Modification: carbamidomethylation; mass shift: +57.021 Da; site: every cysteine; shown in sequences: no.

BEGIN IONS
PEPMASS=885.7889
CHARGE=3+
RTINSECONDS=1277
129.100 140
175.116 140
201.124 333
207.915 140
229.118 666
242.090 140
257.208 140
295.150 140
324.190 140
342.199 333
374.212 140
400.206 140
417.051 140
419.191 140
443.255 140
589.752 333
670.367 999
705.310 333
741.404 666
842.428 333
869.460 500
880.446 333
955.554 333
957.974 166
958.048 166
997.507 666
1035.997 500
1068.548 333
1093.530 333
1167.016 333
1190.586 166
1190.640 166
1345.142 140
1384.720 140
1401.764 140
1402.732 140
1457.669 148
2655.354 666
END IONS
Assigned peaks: 175.116 y1 +R; 670.367 y6; 741.404 y7 +A; 869.460 y8 +Q; 997.507 y9 +Q; 1068.548 y10 +A; 1093.530 y19^2; 229.118 b2 +EV; 342.199 b3 +L; 955.554 b8; 957.974 b16^2; 324.190 b3-H2O; 1384.720 b12-NH3; 201.124 a2; 2655.354 parent
Candidate peptides:
1) EVLKDKELPYGEWAQQASALHSR (confidence 90%)
Modifications: none
Chemical formula: C118H183N33O37
Theoretical neutral mass: 2654.3453 Da
Error: -0.1 ppm
Share of listed intensity explained: 58%
Observed mass: 2654.345 Da
Residues the ladder does not order: E1-V2, D5-L8, P9-W13, S18-S22

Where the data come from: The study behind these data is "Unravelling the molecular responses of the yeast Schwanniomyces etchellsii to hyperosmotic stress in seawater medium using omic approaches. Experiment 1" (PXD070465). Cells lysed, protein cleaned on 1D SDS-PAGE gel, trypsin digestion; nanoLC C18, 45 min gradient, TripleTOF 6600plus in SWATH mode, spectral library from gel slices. The sample: organism: Schwanniomyces etchellsii; strain: CECT 11406; material: yeast cells. The protease used was trypsin. For these measurements the instrument was TripleTOF 6600+.